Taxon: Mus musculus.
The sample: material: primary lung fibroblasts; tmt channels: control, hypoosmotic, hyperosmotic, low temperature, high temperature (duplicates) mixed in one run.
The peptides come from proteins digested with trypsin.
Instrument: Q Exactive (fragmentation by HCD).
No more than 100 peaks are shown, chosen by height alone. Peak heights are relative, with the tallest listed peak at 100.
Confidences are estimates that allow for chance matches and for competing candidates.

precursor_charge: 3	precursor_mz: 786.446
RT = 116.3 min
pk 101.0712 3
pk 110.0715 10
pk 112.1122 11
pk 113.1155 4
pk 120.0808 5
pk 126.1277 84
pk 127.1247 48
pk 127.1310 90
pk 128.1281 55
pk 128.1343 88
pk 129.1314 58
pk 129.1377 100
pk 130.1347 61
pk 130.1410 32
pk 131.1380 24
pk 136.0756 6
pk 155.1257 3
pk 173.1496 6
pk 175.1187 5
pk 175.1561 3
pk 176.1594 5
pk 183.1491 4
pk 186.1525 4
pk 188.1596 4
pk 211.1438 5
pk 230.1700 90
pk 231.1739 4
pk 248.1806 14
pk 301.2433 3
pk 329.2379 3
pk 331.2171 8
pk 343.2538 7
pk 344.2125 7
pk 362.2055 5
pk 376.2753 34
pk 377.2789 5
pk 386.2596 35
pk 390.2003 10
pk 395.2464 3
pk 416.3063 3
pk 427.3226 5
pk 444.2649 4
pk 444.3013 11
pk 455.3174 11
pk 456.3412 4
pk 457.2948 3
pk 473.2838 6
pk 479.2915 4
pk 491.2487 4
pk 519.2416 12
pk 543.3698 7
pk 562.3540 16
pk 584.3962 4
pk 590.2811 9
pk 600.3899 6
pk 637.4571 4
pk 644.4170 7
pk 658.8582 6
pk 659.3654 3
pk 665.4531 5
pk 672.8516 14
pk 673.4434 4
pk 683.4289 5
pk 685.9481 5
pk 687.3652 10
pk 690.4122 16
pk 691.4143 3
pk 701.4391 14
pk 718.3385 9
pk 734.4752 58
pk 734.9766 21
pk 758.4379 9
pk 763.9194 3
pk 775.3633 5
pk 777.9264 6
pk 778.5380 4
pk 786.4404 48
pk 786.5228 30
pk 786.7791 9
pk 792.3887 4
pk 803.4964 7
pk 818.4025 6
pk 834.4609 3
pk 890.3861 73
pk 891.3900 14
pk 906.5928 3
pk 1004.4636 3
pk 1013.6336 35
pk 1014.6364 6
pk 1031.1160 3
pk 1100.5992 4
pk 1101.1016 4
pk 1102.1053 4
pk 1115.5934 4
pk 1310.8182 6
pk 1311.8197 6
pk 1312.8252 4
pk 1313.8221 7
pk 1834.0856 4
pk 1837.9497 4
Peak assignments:
376.2753 y1
562.3540 y2
690.4122 y3
803.4964 y4
1013.6336 y6
685.9481 y7^2
734.4752 y8^2
390.2003 b1
519.2416 b2
590.2811 b3
718.3385 b4
775.3633 b5
890.3861 b6
672.8516 b8^2
777.9264 b10^2
834.4609 b11^2
362.2055 a1
491.2487 a2
786.4404 p^3
665.4531 int(PK[TMT6plex]PL)
778.5380 int(PK[TMT6plex]PLI)
906.5928 int(PK[TMT6plex]PLIQ)
101.0712 imm. Q
230.1700 cleaved tag
126.1277 reporter ion
127.1247 reporter ion
127.1310 reporter ion
128.1281 reporter ion
128.1343 reporter ion
129.1314 reporter ion
129.1377 reporter ion
130.1347 reporter ion
130.1410 reporter ion
131.1380 reporter ion
231.1739 cleaved tag iso1
377.2789 y1 iso1
691.4143 y3 iso1
734.9766 y8^2 iso1
786.7791 p^3 iso1
891.3900 b6 iso1
1014.6364 y6 iso1
Candidates, best first:
#1 [TMT6plex]-C[Carbamidomethyl]EAQGDPK[TMT6plex]PLIQWK[TMT6plex]	almost certain, 99%
Mods: a TMT 6/10/11-plex tag on the N-terminus, carbamidomethylation on C1, a TMT 6/10/11-plex tag on K8 and a TMT 6/10/11-plex tag on K14
Formula: C98[13C]12H176N23[15N]3O28S
Monoisotopic mass: 2356.3182 Da
Explained intensity: 75%
Bonds covered: 12 of 13
Protein: Inactive tyrosine-protein kinase 7 (Ptk7, Q8BKG3)
Position in protein: 605-618
Organism: Mus musculus
Stretches of unproven order: P9-L10